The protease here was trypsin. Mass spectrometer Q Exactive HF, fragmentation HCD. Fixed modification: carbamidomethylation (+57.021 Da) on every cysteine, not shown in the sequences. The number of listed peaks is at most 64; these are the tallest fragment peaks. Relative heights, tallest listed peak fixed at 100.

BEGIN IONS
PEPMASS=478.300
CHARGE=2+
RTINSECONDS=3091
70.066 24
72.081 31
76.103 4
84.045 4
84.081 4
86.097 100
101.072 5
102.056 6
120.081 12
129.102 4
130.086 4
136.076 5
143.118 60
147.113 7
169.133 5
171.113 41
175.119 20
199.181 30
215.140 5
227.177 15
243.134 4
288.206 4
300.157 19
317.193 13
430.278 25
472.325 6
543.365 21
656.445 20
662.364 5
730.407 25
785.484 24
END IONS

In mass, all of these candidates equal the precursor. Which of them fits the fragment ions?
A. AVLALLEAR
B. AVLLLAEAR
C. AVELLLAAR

The answer is C.

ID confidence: high
Ions assigned:
* 86.097 = L/I immonium
* 143.118 = a2
* 171.113 = b2
* 72.081 = V immonium
* 199.181 = int(LL-CO)
* 430.278 = y4
* 785.484 = y7
* 543.365 = y5
* 656.445 = y6
* 175.119 = y1
* 300.157 = b3
* 227.177 = int(LL)
* 317.193 = y3
* 102.056 = E immonium
* 215.140 = int(EL-CO)
* 84.045 = E-H2O immonium
* 243.134 = int(EL)